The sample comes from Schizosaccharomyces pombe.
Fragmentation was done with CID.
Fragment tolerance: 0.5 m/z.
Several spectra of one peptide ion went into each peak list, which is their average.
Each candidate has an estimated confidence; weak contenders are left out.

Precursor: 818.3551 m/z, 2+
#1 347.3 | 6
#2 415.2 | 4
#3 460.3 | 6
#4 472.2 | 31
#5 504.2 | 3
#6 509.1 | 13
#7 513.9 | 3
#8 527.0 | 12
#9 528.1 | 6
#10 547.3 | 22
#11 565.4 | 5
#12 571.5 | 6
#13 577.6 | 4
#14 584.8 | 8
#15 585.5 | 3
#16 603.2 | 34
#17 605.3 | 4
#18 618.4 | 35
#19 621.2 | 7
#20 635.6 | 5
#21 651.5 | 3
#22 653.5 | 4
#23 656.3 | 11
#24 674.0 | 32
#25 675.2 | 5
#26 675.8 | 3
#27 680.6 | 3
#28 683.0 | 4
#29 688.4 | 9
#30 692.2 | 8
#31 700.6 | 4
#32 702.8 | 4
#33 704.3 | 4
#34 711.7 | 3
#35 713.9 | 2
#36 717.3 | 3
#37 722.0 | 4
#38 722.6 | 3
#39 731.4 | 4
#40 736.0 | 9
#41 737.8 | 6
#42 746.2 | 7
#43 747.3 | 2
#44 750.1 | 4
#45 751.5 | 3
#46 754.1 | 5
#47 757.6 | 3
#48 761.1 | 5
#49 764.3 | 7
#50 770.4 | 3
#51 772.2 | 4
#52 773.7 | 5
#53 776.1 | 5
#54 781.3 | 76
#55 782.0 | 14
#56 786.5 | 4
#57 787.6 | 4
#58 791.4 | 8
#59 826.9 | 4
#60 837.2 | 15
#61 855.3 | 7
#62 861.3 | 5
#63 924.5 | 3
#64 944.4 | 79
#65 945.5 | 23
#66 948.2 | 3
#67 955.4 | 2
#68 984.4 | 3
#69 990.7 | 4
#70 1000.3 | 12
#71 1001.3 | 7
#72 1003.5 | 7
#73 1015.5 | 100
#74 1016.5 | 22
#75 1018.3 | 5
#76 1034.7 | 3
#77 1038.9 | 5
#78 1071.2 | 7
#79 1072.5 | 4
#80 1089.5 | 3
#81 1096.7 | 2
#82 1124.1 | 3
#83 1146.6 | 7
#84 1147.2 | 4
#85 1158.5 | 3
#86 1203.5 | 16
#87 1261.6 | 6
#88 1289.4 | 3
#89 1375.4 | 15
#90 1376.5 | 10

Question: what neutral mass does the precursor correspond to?
(m/z − 1.00728) × 2 = 1634.696 Da.

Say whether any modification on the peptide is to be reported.
Negative.

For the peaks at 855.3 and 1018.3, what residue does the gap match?
Taking the difference yields 163.0, in agreement with tyrosine (Y), residue mass 163.1.

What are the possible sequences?
1. EMGDGMAYYASLAEK, probability 99%

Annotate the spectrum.
1015.5,y9
944.4,y8
781.3,y7
618.4,y6
603.2,b6-18
472.2,b5-18
945.5,y8 13C
547.3,y5
1016.5,y9 13C
1203.5,y11
837.2,b8-18
1375.4,y13
1000.3,b9-18
1376.5,y13 13C
688.4,y13^2+
692.2,b7
855.3,b8
764.3,y7-17
1146.6,y10
1001.3,b9-18 13C
621.2,b6
347.3,y3
460.3,y4
1018.3,b9
1089.5,b10
1289.4,b12

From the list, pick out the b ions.
b6, b7, b8, b9, b10 and b12.